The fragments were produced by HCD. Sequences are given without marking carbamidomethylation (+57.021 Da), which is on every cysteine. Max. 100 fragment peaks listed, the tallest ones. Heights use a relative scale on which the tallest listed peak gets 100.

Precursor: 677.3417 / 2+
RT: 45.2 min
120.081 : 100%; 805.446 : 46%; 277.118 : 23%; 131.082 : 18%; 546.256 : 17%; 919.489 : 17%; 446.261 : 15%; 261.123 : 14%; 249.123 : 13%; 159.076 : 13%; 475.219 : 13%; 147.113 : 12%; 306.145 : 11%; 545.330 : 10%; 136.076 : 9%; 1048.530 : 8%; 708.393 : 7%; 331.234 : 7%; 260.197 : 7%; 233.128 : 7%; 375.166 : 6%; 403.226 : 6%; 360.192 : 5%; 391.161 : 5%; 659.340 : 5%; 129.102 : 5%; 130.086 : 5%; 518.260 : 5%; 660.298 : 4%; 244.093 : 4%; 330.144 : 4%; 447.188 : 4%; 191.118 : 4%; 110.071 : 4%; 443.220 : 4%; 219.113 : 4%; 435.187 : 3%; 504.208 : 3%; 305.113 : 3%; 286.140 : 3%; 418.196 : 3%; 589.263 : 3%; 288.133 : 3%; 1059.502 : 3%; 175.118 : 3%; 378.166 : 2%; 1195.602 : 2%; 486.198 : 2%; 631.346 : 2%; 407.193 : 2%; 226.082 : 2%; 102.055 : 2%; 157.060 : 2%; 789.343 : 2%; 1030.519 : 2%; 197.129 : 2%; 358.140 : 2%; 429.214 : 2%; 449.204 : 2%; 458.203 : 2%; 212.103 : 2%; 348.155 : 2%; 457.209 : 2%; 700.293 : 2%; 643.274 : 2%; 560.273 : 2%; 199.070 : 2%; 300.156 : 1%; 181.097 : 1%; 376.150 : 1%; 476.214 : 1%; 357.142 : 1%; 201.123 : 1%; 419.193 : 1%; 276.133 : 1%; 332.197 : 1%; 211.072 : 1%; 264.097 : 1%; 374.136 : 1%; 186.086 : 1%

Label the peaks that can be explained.
y1+ +K 147.113
y2+ +I 260.197
y3+ +A 331.234
y4+ +D 446.261
y5+ +V 545.330
y6+ +Y 708.393
y7+ +P 805.446
y7++ 403.226
y8+ +N 919.489
y9+ +E 1048.530
y10+ +F 1195.602
b2+ +SA 159.076
b3+ +F 306.145
b4+ +E 435.187
y1-H2O+ 129.102
y1-NH3+ 130.086
y9-H2O+ 1030.519
b3-H2O+ 288.133
a2+ 131.082
a4+ 407.193
internal-AF-CO 191.118
internal-NP 212.103
internal-AF 219.113
internal-EN-H2O 226.082
internal-PY-CO 233.128
internal-EN 244.093
internal-FE-CO 249.123
internal-PY 261.123
internal-FE 277.118
internal-VDA 286.140
internal-DAI 300.156
internal-AFE-H2O 330.144
internal-AFE 348.155
internal-PYV 360.192
internal-NPY 375.166
internal-YVD 378.166
internal-FEN 391.161
internal-YVDA 449.204
internal-PYVD 475.219
internal-ENPY 504.208
internal-PYVDA 546.256
internal-PYVDAI 659.340
Imm-E 102.055
Imm-F 120.081
Imm-Y 136.076

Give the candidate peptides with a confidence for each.
SAFENPYVDAIK
ID confidence: very high

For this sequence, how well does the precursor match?
The error is +5.6 ppm relative to the theoretical m/z of 677.3379.